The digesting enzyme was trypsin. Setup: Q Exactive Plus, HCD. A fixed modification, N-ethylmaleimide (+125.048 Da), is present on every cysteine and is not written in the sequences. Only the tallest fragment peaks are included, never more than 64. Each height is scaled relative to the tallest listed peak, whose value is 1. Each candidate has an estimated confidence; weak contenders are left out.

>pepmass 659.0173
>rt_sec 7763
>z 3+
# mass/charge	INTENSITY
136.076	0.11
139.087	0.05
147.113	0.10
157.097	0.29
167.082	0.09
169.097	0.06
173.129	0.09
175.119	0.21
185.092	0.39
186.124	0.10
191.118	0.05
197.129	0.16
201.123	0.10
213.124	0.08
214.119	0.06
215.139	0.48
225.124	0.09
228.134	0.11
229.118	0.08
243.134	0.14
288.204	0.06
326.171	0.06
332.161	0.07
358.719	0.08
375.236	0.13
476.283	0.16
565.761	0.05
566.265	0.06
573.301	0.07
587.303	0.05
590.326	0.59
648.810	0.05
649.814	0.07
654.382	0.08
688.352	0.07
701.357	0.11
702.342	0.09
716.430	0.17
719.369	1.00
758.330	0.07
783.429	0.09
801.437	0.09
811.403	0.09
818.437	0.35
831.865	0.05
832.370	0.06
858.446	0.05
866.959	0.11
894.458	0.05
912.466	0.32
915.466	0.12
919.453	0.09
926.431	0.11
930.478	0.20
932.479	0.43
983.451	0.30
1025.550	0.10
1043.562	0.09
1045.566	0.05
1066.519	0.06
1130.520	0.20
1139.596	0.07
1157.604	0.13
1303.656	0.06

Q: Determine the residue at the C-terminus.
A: Arginine, symbol R.

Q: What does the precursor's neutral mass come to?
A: 1974.030 Da = 3 × (m/z − 1.00728).

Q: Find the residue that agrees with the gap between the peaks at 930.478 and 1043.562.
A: The residue matching the gap of 113.084 is leucine or isoleucine (L/I), residue mass 113.084.

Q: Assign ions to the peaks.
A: [(175.119, "y1 +R"), (288.204, "y2 +L"), (375.236, "y3 +S"), (476.283, "y4 +T"), (590.326, "y5 +N"), (719.369, "y6 +E"), (818.437, "y7 +V"), (932.479, "y8 +N"), (1045.566, "y9 +I"), (1303.656, "y11 +EE"), (866.959, "y15++"), (243.134, "b2 +EL"), (801.437, "b7"), (930.478, "b8 +E"), (1043.562, "b9 +I"), (1157.604, "b10 +N"), (573.301, "y5-NH3"), (701.357, "y6-H2O"), (702.342, "y6-NH3"), (858.446, "y15-NH3++"), (225.124, "b2-H2O"), (326.171, "b3-H2O"), (654.382, "b6-H2O"), (783.429, "b7-H2O"), (912.466, "b8-H2O"), (1025.550, "b9-H2O"), (1139.596, "b10-H2O"), (215.139, "a2"), (173.129, "SL-CO internal"), (186.124, "NV-CO internal"), (201.123, "SL internal"), (214.119, "NV internal"), (228.134, "IN internal"), (229.118, "VE internal")]

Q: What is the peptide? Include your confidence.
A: ELTSKIEEINVENTSLR
Match confidence: 99%

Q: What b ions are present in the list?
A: b2, b7, b8, b9 and b10.

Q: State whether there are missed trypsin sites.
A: Yes, 1: after K5.